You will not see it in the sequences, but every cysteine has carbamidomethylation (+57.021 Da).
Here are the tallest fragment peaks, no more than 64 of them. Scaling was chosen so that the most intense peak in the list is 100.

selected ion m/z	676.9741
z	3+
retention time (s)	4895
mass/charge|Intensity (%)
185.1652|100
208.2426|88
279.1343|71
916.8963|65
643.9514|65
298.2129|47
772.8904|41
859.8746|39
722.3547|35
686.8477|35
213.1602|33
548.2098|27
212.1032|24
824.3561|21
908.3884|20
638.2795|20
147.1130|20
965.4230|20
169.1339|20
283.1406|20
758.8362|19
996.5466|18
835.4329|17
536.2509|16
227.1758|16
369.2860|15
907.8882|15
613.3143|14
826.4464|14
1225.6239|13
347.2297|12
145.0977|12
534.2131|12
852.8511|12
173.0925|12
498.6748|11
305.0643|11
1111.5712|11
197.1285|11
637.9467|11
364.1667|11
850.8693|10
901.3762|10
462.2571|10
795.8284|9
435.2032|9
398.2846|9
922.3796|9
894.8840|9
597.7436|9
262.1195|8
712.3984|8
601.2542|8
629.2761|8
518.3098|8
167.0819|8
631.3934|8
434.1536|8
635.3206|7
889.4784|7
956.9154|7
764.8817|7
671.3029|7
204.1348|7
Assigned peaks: 147.1130 [y1 +K], 204.1348 [y2 +G], 364.1667 [y3 +C], 435.2032 [y4 +A], 536.2509 [y5 +T], 635.3206 [y6 +V], 722.3547 [y7 +S], 835.4329 [y8 +L], 758.8362 [y14++], 824.3561 [y15++ +M], 859.8746 [y16++ +A], 916.8963 [y17++ +N], 965.4230 [y18++ +P], 643.9514 [y18+++], 197.1285 [b2 +VP], 850.8693 [y16-H2O++], 907.8882 [y17-H2O++], 908.3884 [y17-NH3++], 956.9154 [y18-NH3++], 169.1339 [a2], 671.3029 [prec-NH3+++], 283.1406 [int PNA]
Suggested sequence: VPNAMSVNDEVLSVTACGK with a calcium ion in place of two protons (+37.947 Da) (unlocalised)
How sure: strong, 90%
Taxon: Mus musculus

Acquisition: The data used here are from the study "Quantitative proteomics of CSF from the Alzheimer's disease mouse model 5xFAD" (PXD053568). Sample source (organism): Mus musculus. The sample: material: cerebrospinal fluid. Proteins were cut into peptides with trypsin. Acquisition details: instrument Q Exactive HF, fragmentation HCD.